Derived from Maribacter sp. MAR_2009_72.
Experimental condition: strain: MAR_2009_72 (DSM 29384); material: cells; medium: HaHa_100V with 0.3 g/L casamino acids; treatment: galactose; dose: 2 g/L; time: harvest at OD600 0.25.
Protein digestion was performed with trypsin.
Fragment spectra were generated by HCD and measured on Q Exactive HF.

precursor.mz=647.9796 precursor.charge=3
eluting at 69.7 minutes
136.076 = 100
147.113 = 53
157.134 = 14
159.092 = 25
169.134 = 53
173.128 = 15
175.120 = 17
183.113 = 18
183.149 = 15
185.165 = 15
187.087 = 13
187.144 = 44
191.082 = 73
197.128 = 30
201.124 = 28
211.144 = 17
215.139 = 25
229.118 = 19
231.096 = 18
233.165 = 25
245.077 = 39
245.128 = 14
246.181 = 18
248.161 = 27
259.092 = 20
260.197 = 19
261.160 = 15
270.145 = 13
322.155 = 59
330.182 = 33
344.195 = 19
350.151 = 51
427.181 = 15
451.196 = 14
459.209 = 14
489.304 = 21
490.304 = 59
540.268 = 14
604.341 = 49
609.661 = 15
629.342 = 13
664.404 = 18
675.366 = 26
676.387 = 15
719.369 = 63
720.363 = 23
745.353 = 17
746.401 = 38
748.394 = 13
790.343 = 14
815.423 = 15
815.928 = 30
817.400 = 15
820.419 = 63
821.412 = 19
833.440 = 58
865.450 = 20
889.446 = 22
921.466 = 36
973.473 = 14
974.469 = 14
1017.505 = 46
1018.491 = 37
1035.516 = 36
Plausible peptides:
1) YWTIDEVNTTDNPFVK [almost certain]
Modified residues: none
Chemical formula: C89H128N20O29
Mass error: +0.7 ppm
Matched intensity: 53%
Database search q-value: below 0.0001
Peak labels:
  147.113 y(1)
  246.181 y(2)
  197.128 y(3)++
  490.304 y(4)
  604.341 y(5)
  719.369 y(6)
  820.419 y(7)
  921.466 y(8)
  1035.516 y(9)
  350.151 b(2)
  451.196 b(3)
  1017.505 y(9)-H2O
  1018.491 y(9)-NH3
  790.343 b(6)-H2O
  322.155 a(2)
  187.144 int. TI-CO
  201.124 int. ID-CO
  215.139 int. TI
  229.118 int. ID
  245.077 int. DE
  245.128 int. PF
  344.195 int. PFV
  459.209 int. TIDE
  136.076 Imm-Y
  159.092 Imm-W